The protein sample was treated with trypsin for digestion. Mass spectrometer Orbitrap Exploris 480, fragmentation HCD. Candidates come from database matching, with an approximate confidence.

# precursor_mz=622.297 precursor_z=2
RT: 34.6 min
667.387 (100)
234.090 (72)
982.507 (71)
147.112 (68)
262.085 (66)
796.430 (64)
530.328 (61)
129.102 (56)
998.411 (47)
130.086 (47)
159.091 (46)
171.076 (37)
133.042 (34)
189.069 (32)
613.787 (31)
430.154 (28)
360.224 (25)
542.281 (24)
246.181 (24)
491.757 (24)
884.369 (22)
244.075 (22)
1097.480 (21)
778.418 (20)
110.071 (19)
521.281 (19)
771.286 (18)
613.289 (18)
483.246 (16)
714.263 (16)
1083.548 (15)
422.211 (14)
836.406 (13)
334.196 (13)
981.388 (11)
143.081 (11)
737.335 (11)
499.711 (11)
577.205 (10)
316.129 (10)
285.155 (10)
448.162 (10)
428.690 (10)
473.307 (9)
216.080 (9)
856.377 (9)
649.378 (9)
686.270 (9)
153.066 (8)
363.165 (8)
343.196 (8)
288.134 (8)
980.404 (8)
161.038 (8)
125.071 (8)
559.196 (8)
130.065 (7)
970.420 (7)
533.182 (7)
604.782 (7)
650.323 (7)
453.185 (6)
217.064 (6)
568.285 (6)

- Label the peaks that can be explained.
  {"y1": 147.11, "y2": 246.18, "y3": 360.22, "y4": 473.31, "y5": 530.33, "y6": 667.39, "y6²⁺": 334.20, "y7": 796.43, "y8": 982.51, "y8²⁺": 491.76, "y9": 1083.55, "y9²⁺": 542.28, "b2": 262.09, "b3": 448.16, "b4": 577.21, "b5": 714.26, "b6": 771.29, "b7": 884.37, "b8": 998.41, "b8²⁺": 499.71, "b9": 1097.48, "y1-H2O": 129.10, "y1-NH3": 130.09, "y3-NH3": 343.20, "y7-H2O": 778.42, "y8-NH3²⁺": 483.25, "b2-H2O": 244.08, "b3-H2O": 430.15, "b4-H2O": 559.20, "b8-H2O": 980.40, "b8-NH3": 981.39, "a1": 133.04, "a2": 234.09, "a5": 686.27, "a7": 856.38, "a8": 970.42, "precursor-H2O²⁺": 613.29, "precursor-NH3²⁺": 613.79, "int(GIN)": 285.16, "int(TW)": 288.13, "int(WE)": 316.13, "int(HGIN)": 422.21, "int(WEH)": 453.19, "imm. H": 110.07, "imm. W": 159.09}

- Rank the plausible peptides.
  C[+57.0215]TWEHGINVK
Match confidence: high, 99%
Could also be: none

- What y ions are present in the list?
  y1, y2, y3, y4, y5, y6, y7, y8 and y9.

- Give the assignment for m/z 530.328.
  Assignment for m/z 530.328: y5, i.e. the last 5 residues (GINVK), charge 1+.